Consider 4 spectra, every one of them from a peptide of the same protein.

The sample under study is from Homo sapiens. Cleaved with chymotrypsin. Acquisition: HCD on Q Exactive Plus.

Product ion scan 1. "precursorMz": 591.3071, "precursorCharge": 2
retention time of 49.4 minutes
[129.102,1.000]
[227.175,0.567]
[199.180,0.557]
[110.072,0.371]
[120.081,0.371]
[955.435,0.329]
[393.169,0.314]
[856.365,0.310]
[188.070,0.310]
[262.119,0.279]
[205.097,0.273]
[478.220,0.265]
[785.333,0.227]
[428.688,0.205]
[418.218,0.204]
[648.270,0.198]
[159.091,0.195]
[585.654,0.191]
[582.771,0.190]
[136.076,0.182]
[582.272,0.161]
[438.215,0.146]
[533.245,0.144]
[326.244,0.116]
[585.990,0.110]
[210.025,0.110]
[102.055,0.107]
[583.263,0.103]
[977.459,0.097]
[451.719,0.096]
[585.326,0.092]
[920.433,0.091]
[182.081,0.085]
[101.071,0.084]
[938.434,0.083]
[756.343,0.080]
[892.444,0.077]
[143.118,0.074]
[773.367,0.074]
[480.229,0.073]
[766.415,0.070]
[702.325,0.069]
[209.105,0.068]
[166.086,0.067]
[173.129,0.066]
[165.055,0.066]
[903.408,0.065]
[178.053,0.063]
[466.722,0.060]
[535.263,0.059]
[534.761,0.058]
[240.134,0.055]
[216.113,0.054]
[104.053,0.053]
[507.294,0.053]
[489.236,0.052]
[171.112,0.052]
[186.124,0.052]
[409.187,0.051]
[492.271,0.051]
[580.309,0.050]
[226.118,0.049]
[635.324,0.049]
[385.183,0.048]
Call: LIVAHDDGRW
Chance of being right: 99%
Competing matches: nothing close
Fragment ions:
[129.102,1.000] unassigned
[227.175,0.567] b2
[199.180,0.557] a2
[110.072,0.371] H immonium
[120.081,0.371] unassigned
[955.435,0.329] y8
[393.169,0.314] y6(2+)
[856.365,0.310] y7
[188.070,0.310] unassigned
[262.119,0.279] unassigned
[205.097,0.273] y1
[478.220,0.265] y8(2+)
[785.333,0.227] y6
[428.688,0.205] y7(2+)
[418.218,0.204] y3
[648.270,0.198] y5
[159.091,0.195] W immonium
[585.654,0.191] unassigned
[582.771,0.190] unassigned
[136.076,0.182] unassigned
[582.272,0.161] unassigned
[438.215,0.146] unassigned
[533.245,0.144] y4
[326.244,0.116] b3
[585.990,0.110] unassigned
[210.025,0.110] unassigned
[102.055,0.107] unassigned
[583.263,0.103] unassigned
[977.459,0.097] unassigned
[451.719,0.096] unassigned
[585.326,0.092] unassigned
[920.433,0.091] unassigned
[182.081,0.085] unassigned
[101.071,0.084] unassigned
[938.434,0.083] unassigned
[756.343,0.080] unassigned
[892.444,0.077] unassigned
[143.118,0.074] int VA-CO
[773.367,0.074] unassigned
[480.229,0.073] unassigned
[766.415,0.070] unassigned
[702.325,0.069] unassigned
[209.105,0.068] int AH
[166.086,0.067] unassigned
[173.129,0.066] unassigned
[165.055,0.066] unassigned
[903.408,0.065] unassigned
[178.053,0.063] unassigned
[466.722,0.060] unassigned
[535.263,0.059] y9(2+) M+1
[534.761,0.058] y9(2+)
[240.134,0.055] unassigned
[216.113,0.054] unassigned
[104.053,0.053] unassigned
[507.294,0.053] unassigned
[489.236,0.052] unassigned
[171.112,0.052] int VA
[186.124,0.052] unassigned
[409.187,0.051] unassigned
[492.271,0.051] unassigned
[580.309,0.050] unassigned
[226.118,0.049] unassigned
[635.324,0.049] unassigned
[385.183,0.048] unassigned

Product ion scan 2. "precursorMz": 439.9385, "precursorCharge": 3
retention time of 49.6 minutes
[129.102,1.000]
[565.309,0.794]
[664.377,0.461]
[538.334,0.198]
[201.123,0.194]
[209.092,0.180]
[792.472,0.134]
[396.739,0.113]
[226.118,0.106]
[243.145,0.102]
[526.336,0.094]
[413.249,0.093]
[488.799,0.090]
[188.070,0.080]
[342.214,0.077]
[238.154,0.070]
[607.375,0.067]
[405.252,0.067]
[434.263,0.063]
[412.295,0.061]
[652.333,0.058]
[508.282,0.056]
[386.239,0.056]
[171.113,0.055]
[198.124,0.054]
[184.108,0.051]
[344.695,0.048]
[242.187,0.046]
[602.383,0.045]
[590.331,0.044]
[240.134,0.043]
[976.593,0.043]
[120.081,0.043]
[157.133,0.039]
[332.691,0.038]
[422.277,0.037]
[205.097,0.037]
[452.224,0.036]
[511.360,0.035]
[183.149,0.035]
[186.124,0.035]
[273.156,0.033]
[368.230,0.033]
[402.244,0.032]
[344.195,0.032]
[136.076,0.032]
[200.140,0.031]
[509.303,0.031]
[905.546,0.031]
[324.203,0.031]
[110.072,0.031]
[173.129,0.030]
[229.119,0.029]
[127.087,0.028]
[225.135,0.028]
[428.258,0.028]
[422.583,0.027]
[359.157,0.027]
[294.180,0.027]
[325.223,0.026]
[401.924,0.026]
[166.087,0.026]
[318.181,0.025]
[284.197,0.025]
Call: NKVAIKVGGRYL
Chance of being right: 99%
Competing matches: nothing close
Fragment ions:
[129.102,1.000] unassigned
[565.309,0.794] y5
[664.377,0.461] y6
[538.334,0.198] y10(2+)
[201.123,0.194] unassigned
[209.092,0.180] unassigned
[792.472,0.134] y7
[396.739,0.113] y7(2+)
[226.118,0.106] b2-NH3
[243.145,0.102] b2
[526.336,0.094] b5
[413.249,0.093] b4
[488.799,0.090] y9(2+)
[188.070,0.080] unassigned
[342.214,0.077] b3
[238.154,0.070] unassigned
[607.375,0.067] unassigned
[405.252,0.067] unassigned
[434.263,0.063] precursor-NH3(3+)
[412.295,0.061] unassigned
[652.333,0.058] unassigned
[508.282,0.056] y4
[386.239,0.056] unassigned
[171.113,0.055] int VA
[198.124,0.054] b4-H2O(2+)
[184.108,0.051] unassigned
[344.695,0.048] unassigned
[242.187,0.046] int IK
[602.383,0.045] y11(2+)
[590.331,0.044] unassigned
[240.134,0.043] unassigned
[976.593,0.043] y9
[120.081,0.043] unassigned
[157.133,0.039] unassigned
[332.691,0.038] y6(2+)
[422.277,0.037] unassigned
[205.097,0.037] unassigned
[452.224,0.036] unassigned
[511.360,0.035] unassigned
[183.149,0.035] unassigned
[186.124,0.035] unassigned
[273.156,0.033] unassigned
[368.230,0.033] unassigned
[402.244,0.032] unassigned
[344.195,0.032] unassigned
[136.076,0.032] Y immonium
[200.140,0.031] unassigned
[509.303,0.031] b5-NH3
[905.546,0.031] unassigned
[324.203,0.031] b3-H2O
[110.072,0.031] unassigned
[173.129,0.030] unassigned
[229.119,0.029] unassigned
[127.087,0.028] unassigned
[225.135,0.028] b2-H2O
[428.258,0.028] unassigned
[422.583,0.027] unassigned
[359.157,0.027] unassigned
[294.180,0.027] unassigned
[325.223,0.026] unassigned
[401.924,0.026] y11(3+)
[166.087,0.026] unassigned
[318.181,0.025] unassigned
[284.197,0.025] int VAI

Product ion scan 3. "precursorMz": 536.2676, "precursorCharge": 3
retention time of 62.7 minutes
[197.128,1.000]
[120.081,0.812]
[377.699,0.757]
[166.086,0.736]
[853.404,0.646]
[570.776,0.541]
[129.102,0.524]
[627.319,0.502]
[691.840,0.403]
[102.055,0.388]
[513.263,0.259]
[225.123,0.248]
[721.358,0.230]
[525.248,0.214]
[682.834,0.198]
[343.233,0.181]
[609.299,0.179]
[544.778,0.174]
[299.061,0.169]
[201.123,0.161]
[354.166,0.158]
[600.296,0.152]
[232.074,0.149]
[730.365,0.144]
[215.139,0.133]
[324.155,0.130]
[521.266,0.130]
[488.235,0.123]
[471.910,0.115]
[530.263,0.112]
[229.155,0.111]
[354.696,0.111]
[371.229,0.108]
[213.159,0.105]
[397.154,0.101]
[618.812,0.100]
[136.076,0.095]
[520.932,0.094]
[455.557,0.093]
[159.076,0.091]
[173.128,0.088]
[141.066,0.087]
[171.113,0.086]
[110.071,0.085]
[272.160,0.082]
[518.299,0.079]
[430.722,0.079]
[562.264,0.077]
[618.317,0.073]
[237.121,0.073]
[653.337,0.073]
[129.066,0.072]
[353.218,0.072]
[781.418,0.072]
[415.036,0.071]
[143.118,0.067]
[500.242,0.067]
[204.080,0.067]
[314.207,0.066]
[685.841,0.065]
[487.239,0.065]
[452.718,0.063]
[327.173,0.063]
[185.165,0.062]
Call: (pyro)-QLEIDRDTKKC(cam)AF
Chance of being right: 99%
Competing matches: nothing close
Fragment ions:
[197.128,1.000] a2
[120.081,0.812] F immonium
[377.699,0.757] y6(2+)
[166.086,0.736] y1
[853.404,0.646] b7
[570.776,0.541] y9(2+)
[129.102,0.524] unassigned
[627.319,0.502] y10(2+)
[691.840,0.403] y11(2+)
[102.055,0.388] E immonium
[513.263,0.259] y8(2+)
[225.123,0.248] b2
[721.358,0.230] b12(2+)
[525.248,0.214] y4
[682.834,0.198] y11-H2O(2+)
[343.233,0.181] unassigned
[609.299,0.179] unassigned
[544.778,0.174] unassigned
[299.061,0.169] unassigned
[201.123,0.161] unassigned
[354.166,0.158] b3
[600.296,0.152] unassigned
[232.074,0.149] int C(cam)A
[730.365,0.144] unassigned
[215.139,0.133] unassigned
[324.155,0.130] unassigned
[521.266,0.130] unassigned
[488.235,0.123] unassigned
[471.910,0.115] unassigned
[530.263,0.112] precursor-H2O(3+)
[229.155,0.111] unassigned
[354.696,0.111] unassigned
[371.229,0.108] unassigned
[213.159,0.105] unassigned
[397.154,0.101] y3
[618.812,0.100] y10-H2O(2+) M+1
[136.076,0.095] unassigned
[520.932,0.094] unassigned
[455.557,0.093] unassigned
[159.076,0.091] unassigned
[173.128,0.088] unassigned
[141.066,0.087] unassigned
[171.113,0.086] unassigned
[110.071,0.085] unassigned
[272.160,0.082] unassigned
[518.299,0.079] unassigned
[430.722,0.079] unassigned
[562.264,0.077] y9-NH3(2+)
[618.317,0.073] y10-H2O(2+)
[237.121,0.073] y2
[653.337,0.073] y5
[129.066,0.072] unassigned
[353.218,0.072] unassigned
[781.418,0.072] unassigned
[415.036,0.071] unassigned
[143.118,0.067] unassigned
[500.242,0.067] unassigned
[204.080,0.067] int C(cam)A-CO
[314.207,0.066] unassigned
[685.841,0.065] b11(2+)
[487.239,0.065] unassigned
[452.718,0.063] unassigned
[327.173,0.063] y5(2+)
[185.165,0.062] unassigned

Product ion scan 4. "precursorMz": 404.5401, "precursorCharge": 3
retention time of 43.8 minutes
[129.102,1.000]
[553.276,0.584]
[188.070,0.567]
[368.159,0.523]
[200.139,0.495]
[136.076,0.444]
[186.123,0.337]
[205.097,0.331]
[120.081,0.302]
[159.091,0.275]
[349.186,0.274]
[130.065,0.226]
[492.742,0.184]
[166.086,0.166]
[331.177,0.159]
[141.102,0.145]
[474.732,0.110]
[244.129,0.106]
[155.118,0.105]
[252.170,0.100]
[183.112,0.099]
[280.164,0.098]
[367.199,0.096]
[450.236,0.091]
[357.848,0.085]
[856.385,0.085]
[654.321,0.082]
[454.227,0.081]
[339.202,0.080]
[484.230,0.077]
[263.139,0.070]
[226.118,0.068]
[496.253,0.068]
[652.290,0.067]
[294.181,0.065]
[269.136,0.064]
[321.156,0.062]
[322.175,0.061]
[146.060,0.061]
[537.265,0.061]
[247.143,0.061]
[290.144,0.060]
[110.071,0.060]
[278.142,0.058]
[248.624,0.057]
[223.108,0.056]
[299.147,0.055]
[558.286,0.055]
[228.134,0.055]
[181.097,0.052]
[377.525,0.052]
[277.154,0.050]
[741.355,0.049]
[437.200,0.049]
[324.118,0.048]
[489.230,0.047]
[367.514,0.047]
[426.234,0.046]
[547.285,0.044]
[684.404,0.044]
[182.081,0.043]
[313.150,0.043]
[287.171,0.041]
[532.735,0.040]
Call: NIKDSTGKYW
Chance of being right: 99%
Competing matches: nothing close
Fragment ions:
[129.102,1.000] unassigned
[553.276,0.584] y4
[188.070,0.567] unassigned
[368.159,0.523] y2
[200.139,0.495] a2
[136.076,0.444] Y immonium
[186.123,0.337] unassigned
[205.097,0.331] y1
[120.081,0.302] unassigned
[159.091,0.275] W immonium
[349.186,0.274] int GKY
[130.065,0.226] unassigned
[492.742,0.184] y8(2+)
[166.086,0.166] unassigned
[331.177,0.159] unassigned
[141.102,0.145] unassigned
[474.732,0.110] unassigned
[244.129,0.106] unassigned
[155.118,0.105] unassigned
[252.170,0.100] unassigned
[183.112,0.099] unassigned
[280.164,0.098] unassigned
[367.199,0.096] unassigned
[450.236,0.091] int TGKY
[357.848,0.085] unassigned
[856.385,0.085] y7
[654.321,0.082] y5
[454.227,0.081] b4-NH3
[339.202,0.080] b3-NH3
[484.230,0.077] y8-NH3(2+)
[263.139,0.070] unassigned
[226.118,0.068] unassigned
[496.253,0.068] y3
[652.290,0.067] unassigned
[294.181,0.065] unassigned
[269.136,0.064] unassigned
[321.156,0.062] unassigned
[322.175,0.061] unassigned
[146.060,0.061] unassigned
[537.265,0.061] unassigned
[247.143,0.061] unassigned
[290.144,0.060] unassigned
[110.071,0.060] unassigned
[278.142,0.058] unassigned
[248.624,0.057] unassigned
[223.108,0.056] unassigned
[299.147,0.055] unassigned
[558.286,0.055] b5
[228.134,0.055] b2
[181.097,0.052] unassigned
[377.525,0.052] unassigned
[277.154,0.050] unassigned
[741.355,0.049] y6
[437.200,0.049] unassigned
[324.118,0.048] unassigned
[489.230,0.047] unassigned
[367.514,0.047] unassigned
[426.234,0.046] unassigned
[547.285,0.044] unassigned
[684.404,0.044] unassigned
[182.081,0.043] unassigned
[313.150,0.043] unassigned
[287.171,0.041] int TGK
[532.735,0.040] unassigned

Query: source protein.
Fascin (FSCN1, Q16658).

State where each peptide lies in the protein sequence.
LIVAHDDGRW (92-101), QLEIDRDTKKCAF (295-307), NIKDSTGKYW (424-433), NKVAIKVGGRYL (459-470).

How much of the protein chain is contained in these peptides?
A total of 45 of 493 residues (9%).